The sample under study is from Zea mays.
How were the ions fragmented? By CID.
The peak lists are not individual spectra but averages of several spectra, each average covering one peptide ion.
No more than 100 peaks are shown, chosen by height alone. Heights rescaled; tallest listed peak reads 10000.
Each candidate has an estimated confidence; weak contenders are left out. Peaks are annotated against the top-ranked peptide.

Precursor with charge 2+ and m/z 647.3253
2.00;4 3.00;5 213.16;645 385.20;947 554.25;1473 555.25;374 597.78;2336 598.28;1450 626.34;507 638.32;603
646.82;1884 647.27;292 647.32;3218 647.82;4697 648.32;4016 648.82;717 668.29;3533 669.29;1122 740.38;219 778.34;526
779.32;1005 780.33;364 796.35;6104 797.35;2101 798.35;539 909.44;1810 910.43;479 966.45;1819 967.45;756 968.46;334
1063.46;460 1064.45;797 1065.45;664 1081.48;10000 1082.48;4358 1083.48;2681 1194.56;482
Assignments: b2 213.16, b4 385.20, y4 554.25, y4 M+1 555.25, y10++ 597.78, y10++ M+1 598.28, b6 626.34, prec-H2O++ 638.32, prec++ 647.32, prec++ M+1 647.82, prec++ M+2 648.32, prec++ M+3 648.82, y5 668.29, y5 M+1 669.29, b7 740.38, y6-H2O 778.34, y6-NH3 779.32, y6-NH3 M+1 780.33, y6 796.35, y6 M+1 797.35, y6 M+2 798.35, y7 909.44, y7 M+1 910.43, y8 966.45, y8 M+1 967.45, y8 M+2 968.46, y9-H2O 1063.46, y9-NH3 1064.45, y9-NH3 M+1 1065.45, y9 1081.48, y9 M+1 1082.48, y9 M+2 1083.48, y10 1194.56
Best candidate: VIN[Deamidated]GIQNSEYR [confident, 99%]
PTMs: deamidation on N3
Chemical formula: C55H88N16O20
Bond coverage: 7 of 10
Order taken from the database: S8-R11